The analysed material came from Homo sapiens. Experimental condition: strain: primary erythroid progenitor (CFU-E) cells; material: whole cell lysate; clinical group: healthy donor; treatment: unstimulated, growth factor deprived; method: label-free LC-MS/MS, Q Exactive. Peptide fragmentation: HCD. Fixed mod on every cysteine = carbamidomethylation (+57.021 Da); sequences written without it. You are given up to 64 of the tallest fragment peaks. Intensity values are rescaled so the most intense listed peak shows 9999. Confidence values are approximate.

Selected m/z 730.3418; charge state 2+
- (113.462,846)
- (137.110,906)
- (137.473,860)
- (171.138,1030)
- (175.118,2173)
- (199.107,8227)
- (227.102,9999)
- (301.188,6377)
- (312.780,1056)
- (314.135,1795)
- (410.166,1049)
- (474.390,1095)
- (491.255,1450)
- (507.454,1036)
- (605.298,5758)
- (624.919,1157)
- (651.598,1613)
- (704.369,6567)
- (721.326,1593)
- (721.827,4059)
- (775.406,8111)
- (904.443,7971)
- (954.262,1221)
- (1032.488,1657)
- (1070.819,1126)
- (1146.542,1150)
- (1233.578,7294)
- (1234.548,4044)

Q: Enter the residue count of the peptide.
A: 14 residues.

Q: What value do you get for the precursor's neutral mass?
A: With 1.00728 as the proton mass, (m/z − 1.00728) × 2 = 1458.669 Da.

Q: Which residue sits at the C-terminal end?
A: It is arginine (R).

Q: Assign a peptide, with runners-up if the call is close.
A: PESNQEAVNSSAAR
Estimated probability: 99%
Next best: none

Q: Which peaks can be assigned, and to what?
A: 175.118 = y1, 199.107 = a2, 227.102 = b2, 314.135 = b3, 410.166 = b4-18, 491.255 = y5, 605.298 = y6, 704.369 = y7, 721.326 = prec-18(2+), 721.827 = prec-17(2+), 775.406 = y8, 904.443 = y9, 1032.488 = y10, 1146.542 = y11, 1233.578 = y12